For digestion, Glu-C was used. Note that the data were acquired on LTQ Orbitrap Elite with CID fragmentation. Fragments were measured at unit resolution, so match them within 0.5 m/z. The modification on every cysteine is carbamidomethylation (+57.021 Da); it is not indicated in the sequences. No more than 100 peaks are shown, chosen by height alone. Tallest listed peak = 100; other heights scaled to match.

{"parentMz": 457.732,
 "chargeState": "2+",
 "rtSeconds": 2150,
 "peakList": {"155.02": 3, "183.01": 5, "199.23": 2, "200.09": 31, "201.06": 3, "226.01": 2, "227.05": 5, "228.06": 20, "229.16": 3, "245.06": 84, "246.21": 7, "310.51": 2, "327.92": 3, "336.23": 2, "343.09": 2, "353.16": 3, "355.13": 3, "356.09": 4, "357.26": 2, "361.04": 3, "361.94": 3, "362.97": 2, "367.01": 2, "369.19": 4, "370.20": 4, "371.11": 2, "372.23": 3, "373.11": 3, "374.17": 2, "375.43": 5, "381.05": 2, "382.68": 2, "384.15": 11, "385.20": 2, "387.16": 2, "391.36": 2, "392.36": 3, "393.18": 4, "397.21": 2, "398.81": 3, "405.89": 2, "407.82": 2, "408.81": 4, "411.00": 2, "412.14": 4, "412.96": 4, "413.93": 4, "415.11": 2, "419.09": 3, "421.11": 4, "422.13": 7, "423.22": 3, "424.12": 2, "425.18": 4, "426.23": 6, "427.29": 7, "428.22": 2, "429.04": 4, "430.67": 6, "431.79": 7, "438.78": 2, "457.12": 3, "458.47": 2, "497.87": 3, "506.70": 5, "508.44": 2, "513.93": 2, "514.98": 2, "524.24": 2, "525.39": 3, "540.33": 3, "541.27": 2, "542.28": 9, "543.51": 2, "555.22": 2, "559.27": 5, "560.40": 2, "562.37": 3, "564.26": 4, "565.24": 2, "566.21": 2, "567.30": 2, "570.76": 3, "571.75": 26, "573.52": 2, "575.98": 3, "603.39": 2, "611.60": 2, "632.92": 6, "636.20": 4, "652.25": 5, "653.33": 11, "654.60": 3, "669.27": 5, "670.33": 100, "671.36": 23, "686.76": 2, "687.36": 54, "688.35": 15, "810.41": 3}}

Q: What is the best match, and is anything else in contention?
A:
1. NIKADQPE | almost certain

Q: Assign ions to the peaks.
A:
mz,ion
670.33,b6
245.06,y2
687.36,y6
200.09,a2
671.36,b6 isotope
228.06,b2
688.35,y6 isotope
384.15,b7 2+
653.33,b6-NH3
542.28,b5
427.29,b4
227.05,y2-H2O
559.27,y5
669.27,y6-H2O
355.13,y3-H2O
560.40,y5 isotope
428.22,b4 isotope